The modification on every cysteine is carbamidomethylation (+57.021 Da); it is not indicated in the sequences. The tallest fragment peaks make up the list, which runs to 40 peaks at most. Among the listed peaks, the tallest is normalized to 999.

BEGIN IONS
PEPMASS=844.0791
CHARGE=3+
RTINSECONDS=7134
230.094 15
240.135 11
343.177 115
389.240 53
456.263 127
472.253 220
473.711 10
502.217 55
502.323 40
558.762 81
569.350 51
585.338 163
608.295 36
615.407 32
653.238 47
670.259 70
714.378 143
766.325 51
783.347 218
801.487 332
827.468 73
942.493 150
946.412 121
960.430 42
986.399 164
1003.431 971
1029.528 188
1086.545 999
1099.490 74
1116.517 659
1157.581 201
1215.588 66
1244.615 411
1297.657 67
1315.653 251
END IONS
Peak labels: y10 (1086.545); b8 (1003.431); b9 (1116.517); y12 (1244.615); y13 (1315.653); y4 (472.253); b6 (783.347); y11 (1157.581); y9 (1029.528); y5 (585.338); y8 (942.493); y6 (714.378); b7 (946.412); b9 2+ (558.762); b5 (670.259); b10 (1215.588); b8 2+ (502.217); b10 2+ (608.295); b7 2+ (473.711)
Putative peptide: (carb)-HSLCELYGIVASAGSVEELPAER
Probability correct: 80%

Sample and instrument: Sampled organism(s): Homo sapiens. Experimental condition: clinical group: ovarian cancer metastasis; extract: ECM enrichment, urea solubilization, trypsin digest. The peptides result from digestion with trypsin. Note that the instrument was Q Exactive.